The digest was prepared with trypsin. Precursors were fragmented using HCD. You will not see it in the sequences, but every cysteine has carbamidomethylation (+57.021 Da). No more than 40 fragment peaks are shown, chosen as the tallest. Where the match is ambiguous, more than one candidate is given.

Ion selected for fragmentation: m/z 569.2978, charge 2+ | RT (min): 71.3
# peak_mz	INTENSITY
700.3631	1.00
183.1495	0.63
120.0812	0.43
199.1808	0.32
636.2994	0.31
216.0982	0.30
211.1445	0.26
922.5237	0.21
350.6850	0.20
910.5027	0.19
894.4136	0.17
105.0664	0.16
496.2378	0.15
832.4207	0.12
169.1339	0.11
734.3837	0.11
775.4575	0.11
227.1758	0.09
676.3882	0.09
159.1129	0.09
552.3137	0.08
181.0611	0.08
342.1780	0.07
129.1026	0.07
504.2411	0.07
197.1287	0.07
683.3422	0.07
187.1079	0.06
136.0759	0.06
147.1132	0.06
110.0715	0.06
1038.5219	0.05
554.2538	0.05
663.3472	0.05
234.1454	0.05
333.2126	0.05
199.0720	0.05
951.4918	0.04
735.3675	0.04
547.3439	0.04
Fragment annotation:
  342.1780 y3
  552.3137 y5
  951.4918 y9
  1038.5219 y10
  187.1079 b2
  683.3422 b7
  159.1129 a2
  110.0715 H immonium
Peptide call: VSGDLNPIHVS [0.85]; alternatively other [0.15]
Calculated mass: 1136.5826 Da
Error: -1.4 ppm
Bonds covered: 5 of 10
Cleavage: one end was not made by the enzyme